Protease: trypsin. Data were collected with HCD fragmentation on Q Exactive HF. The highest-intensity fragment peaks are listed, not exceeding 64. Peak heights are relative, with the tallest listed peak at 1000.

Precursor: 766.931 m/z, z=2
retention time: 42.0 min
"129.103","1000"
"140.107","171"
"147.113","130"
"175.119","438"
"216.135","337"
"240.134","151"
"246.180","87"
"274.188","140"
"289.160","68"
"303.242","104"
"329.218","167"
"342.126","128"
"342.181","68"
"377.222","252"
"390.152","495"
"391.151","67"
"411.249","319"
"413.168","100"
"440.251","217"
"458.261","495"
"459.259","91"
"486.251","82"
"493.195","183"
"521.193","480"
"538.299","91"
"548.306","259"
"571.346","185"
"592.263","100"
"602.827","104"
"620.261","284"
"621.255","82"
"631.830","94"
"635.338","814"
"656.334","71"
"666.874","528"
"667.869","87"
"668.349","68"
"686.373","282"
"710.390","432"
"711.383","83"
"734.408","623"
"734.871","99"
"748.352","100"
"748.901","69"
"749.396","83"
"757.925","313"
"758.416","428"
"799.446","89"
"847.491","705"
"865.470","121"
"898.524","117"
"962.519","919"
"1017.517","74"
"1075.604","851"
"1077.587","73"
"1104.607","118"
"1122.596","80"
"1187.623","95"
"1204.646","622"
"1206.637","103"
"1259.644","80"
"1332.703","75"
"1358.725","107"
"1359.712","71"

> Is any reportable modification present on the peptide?
No.

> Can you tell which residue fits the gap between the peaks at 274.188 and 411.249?
A difference of 137.061 is observed; it matches histidine (H), residue mass 137.059.

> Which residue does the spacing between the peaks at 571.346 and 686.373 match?
Difference 115.027, in line with aspartate (D) (residue mass 115.027).

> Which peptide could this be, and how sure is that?
1) LSKELDLVSHHVR (prob. 99%)

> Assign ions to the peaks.
175.119 is y1 | 216.135 is int(SK) | 274.188 is y2 | 329.218 is b3 | 411.249 is y3 | 440.251 is b4-H2O | 458.261 is b4 | 548.306 is y4 | 571.346 is b5 | 602.827 is y10²⁺ | 635.338 is y5 | 666.874 is y11²⁺ | 686.373 is b6 | 710.390 is y12²⁺ | 734.408 is y6 | 757.925 is parent-H2O²⁺ | 758.416 is parent-NH3²⁺ | 847.491 is y7 | 898.524 is b8 | 962.519 is y8 | 1075.604 is y9 | 1104.607 is b10-H2O | 1187.623 is y10-NH3 | 1204.646 is y10

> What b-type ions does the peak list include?
b3, b4, b5, b6 and b8.

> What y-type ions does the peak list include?
y1, y2, y3, y4, y5, y6, y7, y8, y9, y10, y11 and y12.

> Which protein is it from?
Nucleobindin-2 (NUCB2, P80303), residues 88 to 100.